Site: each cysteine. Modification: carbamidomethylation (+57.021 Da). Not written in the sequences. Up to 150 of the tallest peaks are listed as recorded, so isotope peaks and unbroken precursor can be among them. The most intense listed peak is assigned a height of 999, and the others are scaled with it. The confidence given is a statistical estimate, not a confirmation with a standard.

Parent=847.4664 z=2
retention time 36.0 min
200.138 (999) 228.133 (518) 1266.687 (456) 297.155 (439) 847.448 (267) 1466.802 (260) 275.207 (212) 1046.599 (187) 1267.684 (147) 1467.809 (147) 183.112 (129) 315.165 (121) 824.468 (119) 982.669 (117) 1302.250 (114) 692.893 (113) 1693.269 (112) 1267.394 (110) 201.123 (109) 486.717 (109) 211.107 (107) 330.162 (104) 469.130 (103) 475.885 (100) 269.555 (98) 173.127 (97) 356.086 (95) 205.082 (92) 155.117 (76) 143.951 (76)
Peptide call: NISLGYTLDSELLKK
Match probability: 0.90
Close rivals: none
Calculated monoisotopic mass: 1692.9298 Da; Species: Flavobacterium johnsoniae; Measured neutral mass: 1692.918 Da; Residues the ladder does not order: N1-I2, G5-Y6, T7-L13
Peaks accounted for: 173.13 is internal IS-CO | 183.11 is internal IS-H2O | 200.14 is a2 | 201.12 is internal IS | 211.11 is b2-NH3 | 228.13 is b2 | 275.21 is y2 | 297.16 is b3-H2O | 315.17 is b3 | 330.16 is internal TLD | 1046.60 is y9 | 1266.69 is y11 | 1267.68 is y11 iso1 | 1466.80 is y13 | 1467.81 is y13 iso1

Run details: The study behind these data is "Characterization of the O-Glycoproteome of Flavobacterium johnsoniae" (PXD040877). The sample was sourced from Flavobacterium johnsoniae UW101. Recorded for this sample: strain: UW101; material: soluble fraction; extract: SDS-PAGE gel bands, trypsin digest. The sample was digested using trypsin. The measurements were made on Orbitrap Fusion Lumos.